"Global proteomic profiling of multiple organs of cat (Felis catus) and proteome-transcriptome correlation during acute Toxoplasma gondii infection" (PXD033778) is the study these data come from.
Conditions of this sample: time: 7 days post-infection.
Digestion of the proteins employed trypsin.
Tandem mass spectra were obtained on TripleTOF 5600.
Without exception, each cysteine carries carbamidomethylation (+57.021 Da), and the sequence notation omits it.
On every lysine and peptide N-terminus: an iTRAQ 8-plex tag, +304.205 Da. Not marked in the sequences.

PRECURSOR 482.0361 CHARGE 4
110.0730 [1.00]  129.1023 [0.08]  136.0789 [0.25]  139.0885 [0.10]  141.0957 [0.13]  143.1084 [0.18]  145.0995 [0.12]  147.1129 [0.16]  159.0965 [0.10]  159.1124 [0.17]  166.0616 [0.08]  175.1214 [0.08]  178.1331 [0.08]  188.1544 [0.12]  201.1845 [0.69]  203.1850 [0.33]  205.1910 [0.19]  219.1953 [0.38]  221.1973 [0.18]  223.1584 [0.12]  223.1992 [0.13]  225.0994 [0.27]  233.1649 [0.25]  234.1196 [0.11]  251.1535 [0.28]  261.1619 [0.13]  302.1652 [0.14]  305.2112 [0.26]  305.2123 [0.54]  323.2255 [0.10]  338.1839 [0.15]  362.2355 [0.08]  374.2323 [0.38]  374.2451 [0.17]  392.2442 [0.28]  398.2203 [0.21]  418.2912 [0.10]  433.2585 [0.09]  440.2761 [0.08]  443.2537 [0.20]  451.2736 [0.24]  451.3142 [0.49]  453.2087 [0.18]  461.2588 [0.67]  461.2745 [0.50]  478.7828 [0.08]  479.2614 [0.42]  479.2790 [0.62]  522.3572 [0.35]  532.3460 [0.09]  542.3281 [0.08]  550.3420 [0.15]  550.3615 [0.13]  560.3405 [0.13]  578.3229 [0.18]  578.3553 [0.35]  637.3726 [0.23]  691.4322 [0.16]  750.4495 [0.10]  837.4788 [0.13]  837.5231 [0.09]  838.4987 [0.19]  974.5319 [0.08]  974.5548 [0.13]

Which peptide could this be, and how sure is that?
SSVLFLHSLDAK
Estimated confidence: very high, 99%
Alternatives: none close

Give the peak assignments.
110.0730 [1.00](imm(H))  129.1023 [0.08](unknown)  136.0789 [0.25](unknown)  139.0885 [0.10](unknown)  141.0957 [0.13](unknown)  143.1084 [0.18](unknown)  145.0995 [0.12](unknown)  147.1129 [0.16](unknown)  159.0965 [0.10](unknown)  159.1124 [0.17](unknown)  166.0616 [0.08](unknown)  175.1214 [0.08](unknown)  178.1331 [0.08](unknown)  188.1544 [0.12](unknown)  201.1845 [0.69](unknown)  203.1850 [0.33](unknown)  205.1910 [0.19](unknown)  219.1953 [0.38](unknown)  221.1973 [0.18](unknown)  223.1584 [0.12](unknown)  223.1992 [0.13](unknown)  225.0994 [0.27](unknown)  233.1649 [0.25](unknown)  234.1196 [0.11](unknown)  251.1535 [0.28](unknown)  261.1619 [0.13](unknown)  302.1652 [0.14](unknown)  305.2112 [0.26](unknown)  305.2123 [0.54](whole tag)  323.2255 [0.10](unknown)  338.1839 [0.15](int. LHS)  362.2355 [0.08](unknown)  374.2323 [0.38](unknown)  374.2451 [0.17](int. LFL)  392.2442 [0.28](b1)  398.2203 [0.21](int. FLH)  418.2912 [0.10](unknown)  433.2585 [0.09](unknown)  440.2761 [0.08](unknown)  443.2537 [0.20](unknown)  451.2736 [0.24](a2)  451.3142 [0.49](y1)  453.2087 [0.18](int. HSLD)  461.2588 [0.67](b2-H2O)  461.2745 [0.50](unknown)  478.7828 [0.08](y6-H2O++)  479.2614 [0.42](y6-NH3++)  479.2790 [0.62](b2)  522.3572 [0.35](y2)  532.3460 [0.09](unknown)  542.3281 [0.08](unknown)  550.3420 [0.15](a3)  550.3615 [0.13](unknown)  560.3405 [0.13](b3-H2O)  578.3229 [0.18](unknown)  578.3553 [0.35](b3)  637.3726 [0.23](y3)  691.4322 [0.16](b4)  750.4495 [0.10](unknown)  837.4788 [0.13](unknown)  837.5231 [0.09](unknown)  838.4987 [0.19](b5)  974.5319 [0.08](unknown)  974.5548 [0.13](y6)

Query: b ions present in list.
b1, b2, b3, b4 and b5.